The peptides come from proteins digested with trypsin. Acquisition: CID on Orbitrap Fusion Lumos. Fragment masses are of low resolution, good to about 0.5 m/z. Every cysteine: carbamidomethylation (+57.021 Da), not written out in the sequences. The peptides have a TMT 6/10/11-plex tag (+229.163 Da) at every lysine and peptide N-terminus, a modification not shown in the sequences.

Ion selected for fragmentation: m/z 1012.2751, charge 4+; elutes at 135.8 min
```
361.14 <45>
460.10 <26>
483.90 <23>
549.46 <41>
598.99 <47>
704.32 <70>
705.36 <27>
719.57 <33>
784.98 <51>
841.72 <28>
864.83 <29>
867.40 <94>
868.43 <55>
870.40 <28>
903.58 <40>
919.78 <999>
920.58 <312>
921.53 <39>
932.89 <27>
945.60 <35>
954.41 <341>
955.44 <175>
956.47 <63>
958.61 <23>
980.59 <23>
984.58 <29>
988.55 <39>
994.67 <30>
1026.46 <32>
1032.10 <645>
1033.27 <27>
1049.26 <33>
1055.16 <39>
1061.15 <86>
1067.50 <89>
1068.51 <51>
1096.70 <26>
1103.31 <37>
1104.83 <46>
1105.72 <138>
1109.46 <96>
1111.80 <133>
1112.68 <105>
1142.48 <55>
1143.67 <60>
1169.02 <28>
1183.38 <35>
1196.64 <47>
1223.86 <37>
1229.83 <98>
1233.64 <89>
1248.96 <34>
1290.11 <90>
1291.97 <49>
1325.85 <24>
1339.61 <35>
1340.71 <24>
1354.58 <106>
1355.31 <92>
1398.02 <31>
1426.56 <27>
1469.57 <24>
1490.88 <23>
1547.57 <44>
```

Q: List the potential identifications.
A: QPVTVTELVDSGILRPSTVNELESGQISYDEVGER
Match confidence: confident

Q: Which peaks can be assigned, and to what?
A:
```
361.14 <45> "y3"
460.10 <26> "unassigned"
483.90 <23> "unassigned"
549.46 <41> "unassigned"
598.99 <47> "unassigned"
704.32 <70> "y6"
705.36 <27> "y6 isotope"
719.57 <33> "unassigned"
784.98 <51> "unassigned"
841.72 <28> "unassigned"
864.83 <29> "unassigned"
867.40 <94> "y7"
868.43 <55> "y7 isotope"
870.40 <28> "unassigned"
903.58 <40> "unassigned"
919.78 <999> "b15++"
920.58 <312> "unassigned"
921.53 <39> "unassigned"
932.89 <27> "unassigned"
945.60 <35> "unassigned"
954.41 <341> "y8"
955.44 <175> "y8 isotope"
956.47 <63> "unassigned"
958.61 <23> "unassigned"
980.59 <23> "unassigned"
984.58 <29> "b7"
988.55 <39> "unassigned"
994.67 <30> "unassigned"
1026.46 <32> "unassigned"
1032.10 <645> "unassigned"
1033.27 <27> "unassigned"
1049.26 <33> "unassigned"
1055.16 <39> "unassigned"
1061.15 <86> "unassigned"
1067.50 <89> "y9"
1068.51 <51> "y9 isotope"
1096.70 <26> "unassigned"
1103.31 <37> "unassigned"
1104.83 <46> "unassigned"
1105.72 <138> "unassigned"
1109.46 <96> "unassigned"
1111.80 <133> "b19++"
1112.68 <105> "unassigned"
1142.48 <55> "unassigned"
1143.67 <60> "unassigned"
1169.02 <28> "unassigned"
1183.38 <35> "unassigned"
1196.64 <47> "b9"
1223.86 <37> "unassigned"
1229.83 <98> "unassigned"
1233.64 <89> "b21++"
1248.96 <34> "unassigned"
1290.11 <90> "b22++"
1291.97 <49> "unassigned"
1325.85 <24> "unassigned"
1339.61 <35> "y12"
1340.71 <24> "y12 isotope"
1354.58 <106> "b23++"
1355.31 <92> "unassigned"
1398.02 <31> "b24++"
1426.56 <27> "b25++"
1469.57 <24> "unassigned"
1490.88 <23> "unassigned"
1547.57 <44> "unassigned"
```

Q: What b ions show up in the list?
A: b7, b9, b15, b19, b21, b22, b23, b24 and b25.

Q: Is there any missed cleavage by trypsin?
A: None were missed.